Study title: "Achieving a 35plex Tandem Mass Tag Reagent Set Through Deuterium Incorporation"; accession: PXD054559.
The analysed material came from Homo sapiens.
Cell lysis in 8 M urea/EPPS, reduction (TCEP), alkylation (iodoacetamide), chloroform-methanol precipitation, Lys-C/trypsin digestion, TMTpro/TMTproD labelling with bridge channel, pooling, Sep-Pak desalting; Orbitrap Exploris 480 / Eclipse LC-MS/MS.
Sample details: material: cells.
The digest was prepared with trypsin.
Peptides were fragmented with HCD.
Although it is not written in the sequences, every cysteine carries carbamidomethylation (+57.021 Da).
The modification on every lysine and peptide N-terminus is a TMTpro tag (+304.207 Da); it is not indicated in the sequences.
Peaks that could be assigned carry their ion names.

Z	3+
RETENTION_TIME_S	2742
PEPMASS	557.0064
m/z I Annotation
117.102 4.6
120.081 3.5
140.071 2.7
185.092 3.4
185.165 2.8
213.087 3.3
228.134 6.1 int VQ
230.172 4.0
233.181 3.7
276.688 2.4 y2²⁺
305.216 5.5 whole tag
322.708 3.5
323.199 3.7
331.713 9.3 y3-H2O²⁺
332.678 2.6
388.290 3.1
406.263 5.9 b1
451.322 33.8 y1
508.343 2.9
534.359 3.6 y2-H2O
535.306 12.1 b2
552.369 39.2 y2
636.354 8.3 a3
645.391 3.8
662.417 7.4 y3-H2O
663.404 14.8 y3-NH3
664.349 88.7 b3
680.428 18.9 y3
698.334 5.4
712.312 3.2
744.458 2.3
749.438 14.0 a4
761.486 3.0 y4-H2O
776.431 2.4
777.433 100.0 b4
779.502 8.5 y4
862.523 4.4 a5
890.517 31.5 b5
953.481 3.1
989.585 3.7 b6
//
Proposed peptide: TEELIVQTK
Assignment confidence: 99%
Competing matches: nothing close
Modified residues: only the fixed ones; Calculated mass: 1667.9955 Da; Error: +1.1 ppm; Intensity explained: 87%; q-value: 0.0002; From protein: Neurolysin, mitochondrial (NLN, Q9BYT8); Protein positions: 61-69; Neutral mass: 1667.997 Da